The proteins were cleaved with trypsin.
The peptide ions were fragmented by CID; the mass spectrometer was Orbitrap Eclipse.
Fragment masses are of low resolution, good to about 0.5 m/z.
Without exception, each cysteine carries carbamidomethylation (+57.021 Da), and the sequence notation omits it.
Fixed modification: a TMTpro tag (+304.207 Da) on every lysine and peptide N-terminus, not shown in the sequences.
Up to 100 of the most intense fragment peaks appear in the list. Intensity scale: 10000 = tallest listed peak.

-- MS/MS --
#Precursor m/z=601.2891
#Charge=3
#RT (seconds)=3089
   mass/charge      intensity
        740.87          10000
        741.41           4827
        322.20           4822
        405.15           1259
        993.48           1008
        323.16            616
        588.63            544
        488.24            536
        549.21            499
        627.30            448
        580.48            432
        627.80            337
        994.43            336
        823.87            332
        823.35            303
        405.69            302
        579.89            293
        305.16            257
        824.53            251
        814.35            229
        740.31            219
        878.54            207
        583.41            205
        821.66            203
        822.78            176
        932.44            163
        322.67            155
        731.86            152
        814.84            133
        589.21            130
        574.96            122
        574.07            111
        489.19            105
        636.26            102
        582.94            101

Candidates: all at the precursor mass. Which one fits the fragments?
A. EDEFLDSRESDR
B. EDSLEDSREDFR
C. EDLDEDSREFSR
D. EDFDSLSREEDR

B, that is, EDSLEDSREDFR. Matched b and y ions by option: 4 for A, 10 for B, 3 for C and 4 for D.

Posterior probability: 99%
Matched peaks:
| m/z | ion |
|---|---|
| 740.87 | b_10²⁺ |
| 322.20 | y_2 |
| 405.15 | y_6²⁺ |
| 993.48 | b_6 |
| 488.24 | b_6-H2O²⁺ |
| 627.30 | y_10²⁺ |
| 994.43 | b_6+i |
| 305.16 | y_2-NH3 |
| 814.35 | b_11²⁺ |
| 878.54 | b_5 |